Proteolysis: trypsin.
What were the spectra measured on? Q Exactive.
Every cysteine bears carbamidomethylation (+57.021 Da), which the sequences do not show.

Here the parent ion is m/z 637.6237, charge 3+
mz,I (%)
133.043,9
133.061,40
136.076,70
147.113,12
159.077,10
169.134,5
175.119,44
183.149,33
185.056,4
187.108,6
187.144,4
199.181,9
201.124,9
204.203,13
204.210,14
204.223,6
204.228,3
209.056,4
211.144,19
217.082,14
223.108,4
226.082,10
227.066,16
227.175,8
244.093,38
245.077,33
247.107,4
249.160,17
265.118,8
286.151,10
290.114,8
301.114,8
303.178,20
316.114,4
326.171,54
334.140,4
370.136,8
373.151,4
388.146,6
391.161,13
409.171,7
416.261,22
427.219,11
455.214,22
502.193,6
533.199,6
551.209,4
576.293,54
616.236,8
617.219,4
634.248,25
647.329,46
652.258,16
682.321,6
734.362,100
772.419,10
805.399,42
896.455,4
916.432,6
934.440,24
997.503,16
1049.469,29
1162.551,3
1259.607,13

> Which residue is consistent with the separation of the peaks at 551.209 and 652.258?
Gap of 101.049 observed, consistent with residue mass 101.048 for threonine (T).

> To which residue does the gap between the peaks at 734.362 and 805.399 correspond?
Spacing 71.037 -> alanine (A), residue mass 71.037.

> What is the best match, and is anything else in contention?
{"DQGSYTPLDEASACLQR": "99%"}

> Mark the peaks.
133.043 [immonium C(cam)], 136.076 [immonium Y], 159.077 [int AS], 175.119 [y1], 183.149 [int PL-CO], 211.144 [int PL], 217.082 [int DE-CO], 226.082 [b2-H2O], 227.066 [b2-NH3], 244.093 [b2], 245.077 [int DE], 247.107 [int YT-H2O], 265.118 [int YT], 286.151 [y2-NH3], 301.114 [b3], 303.178 [y2], 316.114 [int DEA], 326.171 [int PLD], 370.136 [b4-H2O], 388.146 [b4], 409.171 [int GSYT], 416.261 [y3], 427.219 [int TPLD], 455.214 [int PLDE], 533.199 [b5-H2O], 551.209 [b5], 576.293 [y4], 634.248 [b6-H2O], 647.329 [y5], 652.258 [b6], 734.362 [y6], 805.399 [y7], 916.432 [y8-H2O], 934.440 [y8], 1049.469 [y9], 1162.551 [y10], 1259.607 [y11]

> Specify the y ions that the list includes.
y1, y2, y3, y4, y5, y6, y7, y8, y9, y10 and y11.